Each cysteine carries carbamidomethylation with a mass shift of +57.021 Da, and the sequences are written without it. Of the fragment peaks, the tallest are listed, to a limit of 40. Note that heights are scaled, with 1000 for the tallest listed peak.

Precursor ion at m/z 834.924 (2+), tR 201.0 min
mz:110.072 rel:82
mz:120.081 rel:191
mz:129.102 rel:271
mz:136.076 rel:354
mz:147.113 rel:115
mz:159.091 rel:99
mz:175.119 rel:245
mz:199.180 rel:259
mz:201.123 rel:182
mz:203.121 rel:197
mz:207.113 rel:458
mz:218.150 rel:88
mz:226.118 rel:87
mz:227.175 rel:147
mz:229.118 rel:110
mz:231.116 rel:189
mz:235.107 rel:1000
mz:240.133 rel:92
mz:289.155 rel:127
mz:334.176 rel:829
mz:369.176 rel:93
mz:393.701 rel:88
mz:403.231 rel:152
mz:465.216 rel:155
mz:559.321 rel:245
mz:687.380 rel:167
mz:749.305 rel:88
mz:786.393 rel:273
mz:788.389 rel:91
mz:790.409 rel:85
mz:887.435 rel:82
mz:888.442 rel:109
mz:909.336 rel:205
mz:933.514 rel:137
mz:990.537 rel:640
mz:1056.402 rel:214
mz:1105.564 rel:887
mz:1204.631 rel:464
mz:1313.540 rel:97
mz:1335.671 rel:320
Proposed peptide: AYVMVDGVFQGVVER
Probability: 99%
Elemental formula: C75H117N19O22S; Protein: Beta-galactosidase-1-like protein (GLB1L, Q6UWU2); Taxon: Homo sapiens
Annotated peaks:
* 235.107 = b2
* 1105.564 = y10
* 334.176 = b3
* 990.537 = y9
* 1204.631 = y11
* 207.113 = a2
* 136.076 = Imm-Y
* 1335.671 = y12
* 175.119 = y1
* 559.321 = y5
* 203.121 = int. VM-28
* 120.081 = Imm-F
* 231.116 = int. VM
* 201.123 = int. VE-28
* 687.380 = y6
* 465.216 = b4
* 403.231 = y3
* 933.514 = y8
* 229.118 = int. VE

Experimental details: The biological source of the sample is Homo sapiens. Sample conditions: material: ejaculated spermatozoa. Protein digestion was performed with trypsin. Fragmentation was done with HCD.